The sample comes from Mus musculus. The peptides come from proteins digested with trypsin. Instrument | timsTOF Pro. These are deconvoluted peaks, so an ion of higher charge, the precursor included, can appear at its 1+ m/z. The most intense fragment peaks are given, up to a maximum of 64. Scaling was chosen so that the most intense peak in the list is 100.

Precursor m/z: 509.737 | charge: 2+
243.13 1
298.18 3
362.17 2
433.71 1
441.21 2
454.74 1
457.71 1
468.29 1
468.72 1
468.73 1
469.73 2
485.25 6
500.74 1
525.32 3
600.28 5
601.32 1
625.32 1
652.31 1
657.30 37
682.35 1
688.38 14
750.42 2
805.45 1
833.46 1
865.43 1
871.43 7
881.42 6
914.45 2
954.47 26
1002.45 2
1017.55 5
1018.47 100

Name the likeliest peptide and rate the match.
M[Oxidation]K[hydroxyisobutyryl]GDYFR, fairly high, 90%

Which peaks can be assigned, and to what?
298.18 is b2-CH4SO+ | 362.17 is b2+ | 485.25 is y3+ | 600.28 is y4+ | 657.30 is y5+ | 871.43 is y6+ | 1018.47 is precursor+

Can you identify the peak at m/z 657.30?
m/z 657.30 represents y5+, namely the last 5 residues (GDYFR), charge 1+.

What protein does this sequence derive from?
14-3-3 protein beta/alpha (Ywhab, Q9CQV8), residues 123 to 129 (other genes whose proteins hold it: 1).